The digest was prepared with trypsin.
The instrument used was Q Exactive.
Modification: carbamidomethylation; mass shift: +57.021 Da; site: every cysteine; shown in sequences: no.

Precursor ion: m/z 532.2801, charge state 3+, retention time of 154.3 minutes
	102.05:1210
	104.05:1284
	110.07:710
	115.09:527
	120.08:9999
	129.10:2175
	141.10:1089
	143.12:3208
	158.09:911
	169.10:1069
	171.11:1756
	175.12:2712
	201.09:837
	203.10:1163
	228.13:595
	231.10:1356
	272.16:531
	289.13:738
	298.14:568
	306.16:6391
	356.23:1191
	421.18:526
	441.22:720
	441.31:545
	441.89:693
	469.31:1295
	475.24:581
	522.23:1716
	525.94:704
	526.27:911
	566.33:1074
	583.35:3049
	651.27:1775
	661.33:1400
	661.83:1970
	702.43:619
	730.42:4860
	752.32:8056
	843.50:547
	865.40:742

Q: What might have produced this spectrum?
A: KGVAINFITETDMR
ID confidence: 99%

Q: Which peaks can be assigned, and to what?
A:
imm(E): 102.05
imm(M): 104.05
imm(F): 120.08
VA-CO internal: 143.12
y1-NH3: 158.09
b2-NH3: 169.10
VA internal: 171.11
y1: 175.12
TE-CO internal: 203.10
IN internal: 228.13
TE internal: 231.10
y2-NH3: 289.13
y2: 306.16
b4: 356.23
y3: 421.18
a5: 441.31
b5: 469.31
y4: 522.23
p-H2O+++: 526.27
b6-NH3: 566.33
b6: 583.35
y5: 651.27
a7: 702.43
b7: 730.42
y6: 752.32
b8: 843.50
y7: 865.40